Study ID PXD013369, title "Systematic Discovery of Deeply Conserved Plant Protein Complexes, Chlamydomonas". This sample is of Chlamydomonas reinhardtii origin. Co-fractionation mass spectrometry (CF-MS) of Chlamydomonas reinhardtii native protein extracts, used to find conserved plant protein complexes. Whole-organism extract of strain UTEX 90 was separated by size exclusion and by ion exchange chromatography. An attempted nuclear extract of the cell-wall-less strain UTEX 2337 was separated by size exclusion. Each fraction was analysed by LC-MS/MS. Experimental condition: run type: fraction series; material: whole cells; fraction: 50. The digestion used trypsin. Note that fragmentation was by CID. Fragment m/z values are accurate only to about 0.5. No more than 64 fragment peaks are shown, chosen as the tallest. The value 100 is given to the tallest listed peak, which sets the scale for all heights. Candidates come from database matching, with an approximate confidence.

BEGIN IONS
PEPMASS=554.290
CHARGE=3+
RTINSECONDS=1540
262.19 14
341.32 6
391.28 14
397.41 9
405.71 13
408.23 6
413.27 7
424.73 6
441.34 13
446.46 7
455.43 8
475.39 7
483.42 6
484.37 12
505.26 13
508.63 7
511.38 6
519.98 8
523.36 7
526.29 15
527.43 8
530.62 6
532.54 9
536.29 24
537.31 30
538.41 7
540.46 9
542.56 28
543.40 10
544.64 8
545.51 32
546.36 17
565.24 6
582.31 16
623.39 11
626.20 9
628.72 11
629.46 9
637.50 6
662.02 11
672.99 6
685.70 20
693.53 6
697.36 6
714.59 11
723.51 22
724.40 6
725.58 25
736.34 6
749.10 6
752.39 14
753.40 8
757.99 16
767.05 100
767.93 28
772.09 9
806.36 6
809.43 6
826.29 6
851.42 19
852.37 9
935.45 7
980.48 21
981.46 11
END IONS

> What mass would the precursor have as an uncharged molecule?
(m/z − 1.00728) × 3 = 1659.848 Da.

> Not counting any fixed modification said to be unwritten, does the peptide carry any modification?
No, nothing to report.

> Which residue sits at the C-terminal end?
The residue is lysine (K).

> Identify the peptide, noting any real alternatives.
KSTAGHVEVEAYLEK
P(correct): 99%
Other candidates: none found

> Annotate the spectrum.
- b7++, 341.32
- b8++, 405.71
- b9++, 455.43
- b10++, 519.98
- y9++, 540.46
- b6-NH3, 565.24
- b6, 582.31
- y5, 623.39
- y12++, 672.99
- b13++, 693.53
- y13++, 723.51
- y6, 752.39
- y6 M+1, 753.40
- b14++ or y14-H2O++, 757.99
- y14++, 767.05
- y7, 851.42
- y7 M+1, 852.37
- y8, 980.48
- y8 M+1, 981.46

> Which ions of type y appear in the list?
y5, y6, y7, y8, y9, y12, y13 and y14.

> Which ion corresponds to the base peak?
Peak m/z 767.05 -> y14++: the last 14 residues (STAGHVEVEAYLEK), charge 2+.

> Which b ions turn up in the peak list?
b6, b7, b8, b9, b10 and b13.

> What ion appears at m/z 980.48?
The ion y8 gives the peak at m/z 980.48; it corresponds to the last 8 residues (EVEAYLEK), charge 1+.